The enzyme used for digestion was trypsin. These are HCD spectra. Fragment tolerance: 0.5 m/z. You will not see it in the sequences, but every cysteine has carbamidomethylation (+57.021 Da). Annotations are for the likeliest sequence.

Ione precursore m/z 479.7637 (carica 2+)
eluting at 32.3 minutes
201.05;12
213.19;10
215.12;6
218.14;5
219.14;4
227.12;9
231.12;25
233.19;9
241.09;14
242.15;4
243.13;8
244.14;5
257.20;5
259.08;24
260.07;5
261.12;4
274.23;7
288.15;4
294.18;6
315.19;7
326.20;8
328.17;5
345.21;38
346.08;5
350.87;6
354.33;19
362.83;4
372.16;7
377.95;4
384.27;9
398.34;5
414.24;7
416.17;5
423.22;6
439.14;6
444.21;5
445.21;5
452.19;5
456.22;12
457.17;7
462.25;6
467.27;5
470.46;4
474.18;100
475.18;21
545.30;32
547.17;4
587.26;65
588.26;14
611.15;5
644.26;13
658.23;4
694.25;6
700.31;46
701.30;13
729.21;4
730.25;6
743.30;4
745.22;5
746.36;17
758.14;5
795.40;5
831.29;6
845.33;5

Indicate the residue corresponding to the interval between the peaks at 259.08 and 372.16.
A difference of 113.08 is observed; it matches leucine or isoleucine (L/I), residue mass 113.08.

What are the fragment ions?
274.23 y2 +VR
345.21 y3 +A
474.18 y4 +E
587.26 y5 +I
700.31 y6 +L
259.08 b2 +EE
372.16 b3 +L
257.20 y2-17
328.17 y3-17
456.22 y4-18
241.09 b2-18
354.33 b3-18
467.27 b4-18
231.12 a2
475.18 y4 isotope
588.26 y5 isotope
701.30 y6 isotope

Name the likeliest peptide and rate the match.
  EELIEAVR - almost certain, 99%

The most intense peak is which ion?
It is y4 at m/z 474.18: the last 4 residues (EAVR), charge 1+.

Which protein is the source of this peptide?
6-phosphogluconate dehydrogenase, NADP(+)-dependent, decarboxylating (gndA, P80859), residues 316 to 323.

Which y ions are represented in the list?
y2, y3, y4, y5 and y6.